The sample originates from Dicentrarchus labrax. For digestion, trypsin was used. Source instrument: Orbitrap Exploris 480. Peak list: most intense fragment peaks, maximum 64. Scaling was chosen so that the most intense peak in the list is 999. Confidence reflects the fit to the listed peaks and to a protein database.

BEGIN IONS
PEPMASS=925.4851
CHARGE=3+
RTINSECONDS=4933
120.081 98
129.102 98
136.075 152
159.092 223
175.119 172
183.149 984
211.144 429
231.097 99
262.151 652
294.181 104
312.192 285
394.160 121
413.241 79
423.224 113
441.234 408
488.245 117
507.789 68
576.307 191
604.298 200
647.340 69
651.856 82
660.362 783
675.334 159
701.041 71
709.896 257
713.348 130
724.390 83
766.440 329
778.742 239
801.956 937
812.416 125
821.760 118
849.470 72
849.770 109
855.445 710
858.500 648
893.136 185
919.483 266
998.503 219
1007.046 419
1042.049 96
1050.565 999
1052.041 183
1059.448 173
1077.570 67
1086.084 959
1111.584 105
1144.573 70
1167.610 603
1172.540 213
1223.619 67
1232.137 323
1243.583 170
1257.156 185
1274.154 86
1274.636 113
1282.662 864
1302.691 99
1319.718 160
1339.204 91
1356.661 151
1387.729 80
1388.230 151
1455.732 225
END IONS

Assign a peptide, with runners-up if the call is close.
PITEYASC[Carbamidomethyl]HLALVPAHAVVTRPESR
Confidence in the match: 0.99

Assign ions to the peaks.
136.075 -> imm. Y, 175.119 -> y1, 183.149 -> a2, 211.144 -> b2, 231.097 -> internal TE, 262.151 -> y2, 294.181 -> b3-H2O, 312.192 -> b3, 394.160 -> internal TEY, 413.241 -> a4, 423.224 -> b4-H2O, 441.234 -> b4, 488.245 -> y4, 507.789 -> y9++, 604.298 -> b5, 647.340 -> a6, 651.856 -> y12-NH3++, 660.362 -> y12++, 675.334 -> b6, 709.896 -> y13++, 766.440 -> y14++, 801.956 -> y15++, 812.416 -> b15++, 821.760 -> y22+++, 855.445 -> y23+++, 858.500 -> y16++, 893.136 -> y24+++, 919.483 -> p-H2O+++, 1007.046 -> y18++, 1042.049 -> y19-NH3++, 1050.565 -> y19++, 1059.448 -> b9, 1077.570 -> y20-NH3++, 1086.084 -> y20++, 1167.610 -> y21++, 1172.540 -> b10, 1223.619 -> y22-NH3++, 1232.137 -> y22++, 1243.583 -> b11, 1257.156 -> b23++, 1274.154 -> y23-NH3++, 1282.662 -> y23++, 1302.691 -> y12-NH3, 1319.718 -> y12, 1339.204 -> y24++, 1356.661 -> b12, 1387.729 -> p++, 1388.230 -> p++ iso1, 1455.732 -> b13